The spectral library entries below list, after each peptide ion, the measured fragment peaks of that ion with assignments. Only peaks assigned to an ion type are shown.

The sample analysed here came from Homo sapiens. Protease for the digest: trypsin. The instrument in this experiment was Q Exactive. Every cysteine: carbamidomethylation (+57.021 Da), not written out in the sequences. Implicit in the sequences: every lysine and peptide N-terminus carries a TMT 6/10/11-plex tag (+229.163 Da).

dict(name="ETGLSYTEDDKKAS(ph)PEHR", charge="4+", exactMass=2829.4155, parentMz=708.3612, peak_list=[(110.071, 46, "immonium H"), (112.087, 14, "immonium R-NH3"), (136.075, 37, "immonium Y"), (157.108, 7, "y1-H2O"), (158.092, 12, "y1-NH3"), (175.118, 100, "y1"), (230.169, 94, "whole tag"), (294.166, 8, "y2-H2O"), (295.150, 10, "y2-NH3"), (312.177, 85, "y2"), (331.216, 16, "a1"), (359.212, 33, "b1"), (460.258, 14, "b2"), (517.280, 35, "b3"), (538.271, 59, "y4"), (602.369, 17, "a4"), (607.292, 7, "y5-H3PO4"), (630.364, 33, "b4"), (678.328, 8, "y6-H3PO4"), (683.864, 34, "parent-H3PO4^4"), (684.115, 49, "parent-H3PO4^4 isotope"), (685.709, 8, "b12^3"), (699.384, 13, "b5-H2O"), (717.396, 34, "b5"), (880.454, 8, "b6"), (1110.554, 7, "b8"), (1225.575, 15, "b9"), (1340.599, 20, "b10")])
Match probability: 0.99

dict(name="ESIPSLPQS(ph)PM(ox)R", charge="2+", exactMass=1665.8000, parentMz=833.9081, peak_list=[(112.087, 9, "immonium R-NH3"), (158.092, 6, "y1-NH3"), (175.118, 36, "y1"), (230.169, 78, "whole tag"), (331.217, 25, "a1"), (355.208, 46, "y3-CH4SO"), (359.211, 42, "b1"), (418.249, 22, "a2"), (419.206, 15, "y3"), (428.234, 10, "b2-H2O"), (446.243, 100, "b2"), (531.332, 61, "a3"), (541.318, 16, "b3-H2O"), (559.327, 76, "b3"), (656.380, 8, "b4"), (715.418, 5, "a5"), (725.399, 12, "b5-H2O"), (743.410, 33, "b5"), (784.920, 11, "parent-H3PO4^2"), (828.500, 26, "a6"), (838.484, 11, "b6-H2O"), (856.495, 41, "b6"), (1010.506, 8, "y9-H3PO4")])
Match probability: 0.99